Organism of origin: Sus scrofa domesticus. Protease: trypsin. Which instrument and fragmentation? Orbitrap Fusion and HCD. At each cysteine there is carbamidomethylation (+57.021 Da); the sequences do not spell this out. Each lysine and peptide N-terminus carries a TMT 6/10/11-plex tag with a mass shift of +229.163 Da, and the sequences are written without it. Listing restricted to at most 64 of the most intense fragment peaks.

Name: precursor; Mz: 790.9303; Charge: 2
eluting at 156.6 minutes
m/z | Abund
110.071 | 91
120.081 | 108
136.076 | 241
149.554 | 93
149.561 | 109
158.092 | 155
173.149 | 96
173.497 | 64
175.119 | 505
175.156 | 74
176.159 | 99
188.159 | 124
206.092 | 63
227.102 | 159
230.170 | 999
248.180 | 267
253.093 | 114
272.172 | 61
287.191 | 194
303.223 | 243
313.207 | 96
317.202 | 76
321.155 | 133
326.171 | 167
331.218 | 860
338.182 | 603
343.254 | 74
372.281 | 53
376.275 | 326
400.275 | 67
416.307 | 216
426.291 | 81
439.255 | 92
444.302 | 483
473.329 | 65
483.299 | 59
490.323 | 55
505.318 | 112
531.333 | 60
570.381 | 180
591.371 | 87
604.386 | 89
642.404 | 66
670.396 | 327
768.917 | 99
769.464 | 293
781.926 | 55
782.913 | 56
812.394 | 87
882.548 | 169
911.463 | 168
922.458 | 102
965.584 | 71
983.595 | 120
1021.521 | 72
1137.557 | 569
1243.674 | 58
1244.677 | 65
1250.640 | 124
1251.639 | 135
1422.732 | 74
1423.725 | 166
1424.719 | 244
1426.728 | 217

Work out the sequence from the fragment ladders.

Since the precursor at m/z 790.9303 has charge 2+, its neutral mass is 1579.846 Da.

y ladder as read from the C-terminus, with water plus a proton (19.018) as the base:
y1 175.119: +156.101 = R
y2 338.182: +163.063 = Y
y(n) 812.394: +474.212 = unidentified residues
y(n) 911.463: +99.069 = V
y(n) 1137.557: +226.094 = a gap that may be E + P (this step gives no order)
y(n) 1250.640: +113.083 = L/I
Taking the last y ion from MH+ leaves 330.21 = T with the terminal +229.16

b series, read from the N-terminus, beginning at a proton (1.007):
b1 331.218: +330.211 = T with the terminal +229.16
b2 444.302: +113.084 = L/I
b4 670.396: +226.094 = a gap that may be E + P (this step gives no order)
b5 769.464: +99.068 = V
b6 882.548: +113.084 = L/I
b7 983.595: +101.047 = T
b9 1243.674: +260.079 = a gap that may be E + M (this step gives no order)
From: last b ion; to: whole peptide (MH+ - H2O); difference: 319.17 = a gap that may be R + Y (this step gives no order)

So far the sequence reads TL{226.094}VLT{260.079}YR, with masses in place of the unread parts. Read L as L or I.

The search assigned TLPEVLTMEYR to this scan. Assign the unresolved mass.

PE accounts for the 226.094 gap (calc. 226.095).
ME accounts for the 260.079 gap (calc. 260.083).
Peptide mass: 1579.848 Da (calculated).

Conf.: 99%
Labelled peaks:
- y1, 175.12
- y2, 338.18
- y6, 812.39
- y7, 911.46
- y9, 1137.56
- y10, 1250.64
- b1, 331.22
- b2, 444.30
- b4, 670.40
- b5, 769.46
- b6, 882.55
- b7, 983.60
- b9, 1243.67
- y1-17, 158.09
- y2-17, 321.16
- b2-18, 426.29
- b7-18, 965.58
- a1, 303.22
- a2, 416.31
- a4, 642.40
- p-18^2, 781.93
- int. PE, 227.10
- int. PEV, 326.17
- int. LPEV, 439.26
- imm(Y), 136.08
- tag ion, 230.17
- b9 M+1, 1244.68
- y10 M+1, 1251.64